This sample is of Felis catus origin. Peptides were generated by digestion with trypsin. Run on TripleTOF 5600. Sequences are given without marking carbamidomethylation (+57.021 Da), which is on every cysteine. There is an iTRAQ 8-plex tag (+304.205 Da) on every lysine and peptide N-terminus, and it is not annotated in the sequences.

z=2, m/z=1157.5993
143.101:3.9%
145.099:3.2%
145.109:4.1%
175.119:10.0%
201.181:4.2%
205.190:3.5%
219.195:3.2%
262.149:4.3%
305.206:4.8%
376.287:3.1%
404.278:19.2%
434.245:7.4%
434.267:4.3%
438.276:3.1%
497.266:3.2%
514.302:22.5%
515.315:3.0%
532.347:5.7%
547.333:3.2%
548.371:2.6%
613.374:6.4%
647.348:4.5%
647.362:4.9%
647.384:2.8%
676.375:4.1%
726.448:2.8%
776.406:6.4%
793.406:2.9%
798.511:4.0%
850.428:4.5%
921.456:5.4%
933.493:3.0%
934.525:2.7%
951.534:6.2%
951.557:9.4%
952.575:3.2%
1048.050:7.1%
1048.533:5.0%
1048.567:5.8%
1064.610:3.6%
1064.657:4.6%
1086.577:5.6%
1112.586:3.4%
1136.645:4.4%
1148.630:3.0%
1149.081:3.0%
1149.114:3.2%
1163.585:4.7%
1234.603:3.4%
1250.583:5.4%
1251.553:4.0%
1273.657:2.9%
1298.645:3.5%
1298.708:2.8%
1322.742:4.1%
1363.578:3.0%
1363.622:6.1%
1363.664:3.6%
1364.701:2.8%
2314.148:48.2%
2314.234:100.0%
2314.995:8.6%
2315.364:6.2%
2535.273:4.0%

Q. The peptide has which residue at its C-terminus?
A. Residue: arginine (R).

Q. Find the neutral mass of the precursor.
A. The neutral mass is 2313.184 Da, from (m/z − 1.00728) × 2.

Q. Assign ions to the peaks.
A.
| m/z | ion |
|---|---|
| 175.12 | y1 |
| 514.30 | y4 |
| 613.37 | y5 |
| 726.45 | y6 |
| 951.56 | y8 |
| 1064.66 | y9 |
| 1322.74 | y11 |
| 404.28 | b1 |
| 532.35 | b2 |
| 647.36 | b3 |
| 776.41 | b4 |
| 1250.58 | b8 |
| 1363.66 | b9 |
| 497.27 | y4-NH3 |
| 934.53 | y8-NH3 |
| 515.32 | b2-NH3 |
| 376.29 | a1 |
| 1148.63 | parent-H2O++ |
| 1149.08 | parent-NH3++ |
| 2314.23 | parent |
| 438.28 | int. PQLV |

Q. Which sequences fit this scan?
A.
1) VQDESEEELPQLVPIER (high)

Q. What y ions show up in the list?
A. y1, y4, y5, y6, y8, y9 and y11.